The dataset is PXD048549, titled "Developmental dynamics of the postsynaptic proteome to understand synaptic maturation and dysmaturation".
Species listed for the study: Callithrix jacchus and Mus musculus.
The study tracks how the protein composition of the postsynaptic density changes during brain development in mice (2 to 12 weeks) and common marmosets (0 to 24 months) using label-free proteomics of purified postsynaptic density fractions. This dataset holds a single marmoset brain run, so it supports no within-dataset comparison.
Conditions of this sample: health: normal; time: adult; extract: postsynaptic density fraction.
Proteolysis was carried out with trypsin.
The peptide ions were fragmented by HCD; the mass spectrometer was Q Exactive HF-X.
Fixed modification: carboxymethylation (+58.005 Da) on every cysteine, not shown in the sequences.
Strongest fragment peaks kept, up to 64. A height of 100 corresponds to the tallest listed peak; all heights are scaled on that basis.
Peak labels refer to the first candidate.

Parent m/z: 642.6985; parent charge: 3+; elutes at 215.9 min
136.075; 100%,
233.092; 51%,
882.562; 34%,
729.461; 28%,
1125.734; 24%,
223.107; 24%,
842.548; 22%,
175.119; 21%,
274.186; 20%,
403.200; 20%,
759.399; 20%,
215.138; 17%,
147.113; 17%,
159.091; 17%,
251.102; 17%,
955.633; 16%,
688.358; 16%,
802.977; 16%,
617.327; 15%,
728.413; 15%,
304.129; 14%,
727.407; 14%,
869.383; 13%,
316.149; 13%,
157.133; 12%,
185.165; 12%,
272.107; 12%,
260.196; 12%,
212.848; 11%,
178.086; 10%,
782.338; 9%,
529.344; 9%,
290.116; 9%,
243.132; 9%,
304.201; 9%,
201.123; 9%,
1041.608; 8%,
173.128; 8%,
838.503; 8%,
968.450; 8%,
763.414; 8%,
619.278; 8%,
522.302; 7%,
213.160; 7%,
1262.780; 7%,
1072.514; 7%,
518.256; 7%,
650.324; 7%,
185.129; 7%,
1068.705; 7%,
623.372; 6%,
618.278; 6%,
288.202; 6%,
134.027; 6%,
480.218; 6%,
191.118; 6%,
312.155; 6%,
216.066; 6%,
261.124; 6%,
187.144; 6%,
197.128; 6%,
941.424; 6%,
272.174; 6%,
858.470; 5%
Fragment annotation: Imm-Y (136.075), IS-CO internal (173.128), y1 (175.119), IS internal (201.123), a2 (223.107), b2-H2O (233.092), b2 (251.102), y2 (288.202), b3-H2O (304.129), PSASH internal (480.218), y4 (529.344), y6 (729.461), y15²⁺ (802.977), y16²⁺ (838.503), y7 (842.548), y8 (955.633), y9 (1068.705), y10 (1125.734), y11 (1262.780)
Possible identities:
- YSAPSASHGLIISLQLLR 0.99
Molecular formula: C87H144N24O25
Bonds covered: 11 of 17
Source protein: Dedicator of cytokinesis 3 (DOCK3, A0A2R8N6S9)
Taxon: Callithrix jacchus
Precursor neutral mass: 1925.074 Da
Order not fixed by the main ion series: Y1-S2, P4-S7, S13-L14, Q15-L16